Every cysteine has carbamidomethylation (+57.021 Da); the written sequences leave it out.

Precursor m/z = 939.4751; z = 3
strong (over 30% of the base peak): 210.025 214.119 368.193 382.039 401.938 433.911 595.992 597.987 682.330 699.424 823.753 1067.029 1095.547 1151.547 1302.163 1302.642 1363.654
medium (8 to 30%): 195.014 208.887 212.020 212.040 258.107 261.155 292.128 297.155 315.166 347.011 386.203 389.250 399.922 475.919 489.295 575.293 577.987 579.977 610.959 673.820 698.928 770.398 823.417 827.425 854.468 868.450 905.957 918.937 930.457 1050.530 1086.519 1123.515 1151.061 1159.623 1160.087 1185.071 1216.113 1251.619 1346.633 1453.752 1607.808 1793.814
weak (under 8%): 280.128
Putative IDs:
1. NVTAIQGPGGKWMIPSEAKESMDKNK	probable, 90%
Chemical formula: C121H198N34O39S2
Mass error: +1.3 ppm
Protein's organism: Homo sapiens
Measured neutral mass: 2815.403 Da
Order taken from the database: N1-V2, I5-Q6, P8-W12, M13-I14, P15-E17, A18-D23, N25-K26
Annotation: y2 at 261.155, y3 at 389.250, y9 at 1050.530, y12 at 1363.654, y12²⁺ at 682.330, y14 at 1607.808, y19²⁺ at 1067.029, y20²⁺ at 1095.547, y22²⁺ at 1216.113, y23²⁺ at 1251.619, y24²⁺ at 1302.163, b2 at 214.119, b3 at 315.166, b4 at 386.203, b14 at 1453.752, y12-NH3 at 1346.633, y12-NH3²⁺ at 673.820, y20-H2O²⁺ at 1086.519, y21-NH3²⁺ at 1151.061, b3-H2O at 297.155, b4-H2O at 368.193

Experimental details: The study's record names Homo sapiens and Mus musculus. The peptides result from digestion with trypsin. These spectra were measured on Q Exactive.